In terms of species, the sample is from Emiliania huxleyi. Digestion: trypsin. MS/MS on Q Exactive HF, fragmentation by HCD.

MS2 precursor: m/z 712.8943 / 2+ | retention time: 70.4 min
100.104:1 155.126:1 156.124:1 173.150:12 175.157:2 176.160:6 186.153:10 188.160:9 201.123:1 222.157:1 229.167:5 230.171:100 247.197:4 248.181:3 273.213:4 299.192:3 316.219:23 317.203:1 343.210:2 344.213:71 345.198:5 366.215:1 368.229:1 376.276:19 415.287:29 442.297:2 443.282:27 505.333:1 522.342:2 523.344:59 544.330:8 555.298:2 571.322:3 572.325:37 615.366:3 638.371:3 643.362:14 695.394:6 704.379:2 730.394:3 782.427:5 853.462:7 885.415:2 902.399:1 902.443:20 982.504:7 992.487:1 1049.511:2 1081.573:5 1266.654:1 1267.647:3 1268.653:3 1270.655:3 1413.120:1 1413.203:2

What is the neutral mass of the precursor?
First m/z − 1.00728, then × 2: 1423.774 Da.

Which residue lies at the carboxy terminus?
K = lysine.

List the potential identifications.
{"[+229.1629]-NVEASGDFK[+229.1629]": "99%"}

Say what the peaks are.
230.171 intact tag
316.219 a1
344.213 b1
376.276 y1
415.287 a2
443.282 b2
505.333 y2-18
523.344 y2
544.330 a3
555.298 b3-17
572.325 b3
615.366 a4
638.371 y3
643.362 b4
695.394 y4
704.379 prec-17^2+
730.394 b5
782.427 y5
853.462 y6
885.415 b7-17
902.443 b7
982.504 y7
1049.511 b8
1081.573 y8

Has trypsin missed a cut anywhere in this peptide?
Zero.